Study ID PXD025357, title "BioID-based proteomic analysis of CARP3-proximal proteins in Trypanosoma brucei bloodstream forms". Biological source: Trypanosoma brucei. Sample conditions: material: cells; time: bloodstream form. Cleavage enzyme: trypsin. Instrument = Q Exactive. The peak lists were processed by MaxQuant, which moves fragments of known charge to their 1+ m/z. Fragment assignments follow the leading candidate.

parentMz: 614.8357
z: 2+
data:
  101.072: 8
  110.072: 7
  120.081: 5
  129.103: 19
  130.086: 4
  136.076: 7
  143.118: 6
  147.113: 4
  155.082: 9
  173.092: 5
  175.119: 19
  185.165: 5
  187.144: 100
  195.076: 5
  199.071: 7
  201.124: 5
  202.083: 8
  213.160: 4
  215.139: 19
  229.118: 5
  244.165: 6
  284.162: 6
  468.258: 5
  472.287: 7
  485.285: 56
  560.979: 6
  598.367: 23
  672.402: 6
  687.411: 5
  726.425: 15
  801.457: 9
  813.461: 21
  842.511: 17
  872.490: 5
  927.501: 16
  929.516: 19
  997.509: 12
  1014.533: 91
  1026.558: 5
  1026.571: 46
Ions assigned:
- 175.119: y1
- 485.285: y4
- 598.367: y5
- 726.425: y6
- 813.461: y7
- 927.501: y8
- 1014.533: y9
- 215.139: b2
- 468.258: y4-NH3
- 997.509: y9-NH3
- 284.162: b3-H2O
- 187.144: a2
- 201.124: int IS
- 202.083: int SN
- 101.072: imm Q
Proposed peptide: TISNSQLPNVR 99%
Theoretical neutral mass: 1227.6571 Da | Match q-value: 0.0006 | Source protein: Uncharacterized protein (Tb11.47.0007, Q387B0) | Protein's organism: Trypanosoma brucei | Neutral mass: 1227.657 Da